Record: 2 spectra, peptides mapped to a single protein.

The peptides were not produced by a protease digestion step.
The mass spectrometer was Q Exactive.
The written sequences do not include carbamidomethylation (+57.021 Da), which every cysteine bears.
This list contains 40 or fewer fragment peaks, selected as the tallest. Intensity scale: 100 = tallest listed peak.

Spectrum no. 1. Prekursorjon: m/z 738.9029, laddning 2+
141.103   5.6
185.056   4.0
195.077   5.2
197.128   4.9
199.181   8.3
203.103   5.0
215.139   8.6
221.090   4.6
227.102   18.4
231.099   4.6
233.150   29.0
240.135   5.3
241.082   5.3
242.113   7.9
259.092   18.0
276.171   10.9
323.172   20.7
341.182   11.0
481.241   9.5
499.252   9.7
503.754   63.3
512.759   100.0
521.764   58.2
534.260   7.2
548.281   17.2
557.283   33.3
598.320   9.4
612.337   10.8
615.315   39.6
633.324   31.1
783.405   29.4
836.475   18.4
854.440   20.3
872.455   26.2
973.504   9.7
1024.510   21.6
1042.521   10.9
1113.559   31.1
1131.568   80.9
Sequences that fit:
  EEFKVPAATSAIIT (confident, 99%)
Fragment ions: 197.128 [VP internal] | 215.139 [y2-H2O] | 231.099 [a2] | 233.150 [y2] | 240.135 [PAA internal] | 241.082 [b2-H2O] | 259.092 [b2] | 276.171 [FK internal] | 341.182 [PAAT internal] | 499.252 [PAATSA internal] | 521.764 [b10-H2O²⁺] | 534.260 [b4] | 557.283 [b11-H2O²⁺] | 615.315 [b5-H2O] | 633.324 [b5] | 783.405 [b7-H2O] | 854.440 [b8-H2O] | 872.455 [b8] | 973.504 [b9] | 1042.521 [b10-H2O] | 1113.559 [b11-H2O] | 1131.568 [b11]

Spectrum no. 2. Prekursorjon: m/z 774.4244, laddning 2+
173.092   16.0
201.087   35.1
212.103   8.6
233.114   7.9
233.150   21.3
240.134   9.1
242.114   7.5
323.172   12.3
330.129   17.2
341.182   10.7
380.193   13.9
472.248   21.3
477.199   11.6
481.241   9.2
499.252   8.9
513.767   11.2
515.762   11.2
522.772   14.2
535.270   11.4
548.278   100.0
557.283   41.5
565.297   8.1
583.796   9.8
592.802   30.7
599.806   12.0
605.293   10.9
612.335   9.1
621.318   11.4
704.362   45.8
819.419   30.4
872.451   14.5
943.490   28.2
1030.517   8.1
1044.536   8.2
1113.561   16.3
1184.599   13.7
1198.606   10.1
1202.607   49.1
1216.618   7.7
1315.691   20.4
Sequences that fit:
  AEEFKVPAATSAIIT (fairly confident, 90%)
Fragment ions: 173.092 [a2] | 201.087 [b2] | 233.150 [y2] | 240.134 [PAA internal] | 330.129 [b3] | 341.182 [PAAT internal] | 472.248 [b9²⁺] | 477.199 [b4] | 499.252 [PAATSA internal] | 513.767 [b10-H2O²⁺] | 522.772 [b10²⁺] | 557.283 [b11-H2O²⁺] | 592.802 [b12-H2O²⁺] | 605.293 [b5] | 704.362 [b6] | 872.451 [b8] | 943.490 [b9] | 1044.536 [b10] | 1113.561 [b11-H2O] | 1184.599 [b12-H2O] | 1202.607 [b12] | 1315.691 [b13]

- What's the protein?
  Ubiquitin-fold modifier 1 (Ufm1, P61961, Mus musculus).

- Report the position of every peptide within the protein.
  AEEFKVPAATSAIIT (37-51), EEFKVPAATSAIIT (38-51).

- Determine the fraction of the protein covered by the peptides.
  That is 15 of 85 residues, so 18%.